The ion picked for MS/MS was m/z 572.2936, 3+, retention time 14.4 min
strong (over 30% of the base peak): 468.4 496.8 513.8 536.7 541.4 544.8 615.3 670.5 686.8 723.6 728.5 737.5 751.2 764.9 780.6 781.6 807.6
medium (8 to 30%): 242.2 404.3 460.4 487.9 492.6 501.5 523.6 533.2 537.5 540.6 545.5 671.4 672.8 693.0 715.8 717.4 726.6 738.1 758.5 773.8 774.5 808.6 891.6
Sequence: R[Label:13C(6)15N(4)]VSSETHQGPGTPESK[Label:13C(6)15N(2)] - 99%
Bond coverage: 6 of 15
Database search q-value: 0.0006
Neutral mass: 1713.859 Da
Order not shown by the fragments: R1-T6, P10-T12, P13-E14, S15-K16
Interpreted peaks: y2 +SK[Label:13C(6)15N(2)] = 242.2; y4 +PE = 468.4; y7 +PGT = 723.6; y8 +G = 780.6; y10++ +HQ = 523.6; b6 = 670.5; b7 +H = 807.6; b7++ = 404.3; b9++ +QG = 496.8; b14++ = 737.5; b9-H2O++ = 487.9; b14-H2O++ = 728.5; y8 M+1 = 781.6; b7 M+1 = 808.6

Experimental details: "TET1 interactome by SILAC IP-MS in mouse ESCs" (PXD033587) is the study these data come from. Biological source: Mus musculus. Sample conditions: material: embryonic stem cells; silac mix: empty vector IP (light) vs Tet1 FLAG IP (heavy). Protease for the digest: trypsin. Run on LTQ Orbitrap Velos, fragmented with CID. MS2 resolution: low (0.5 m/z tolerance).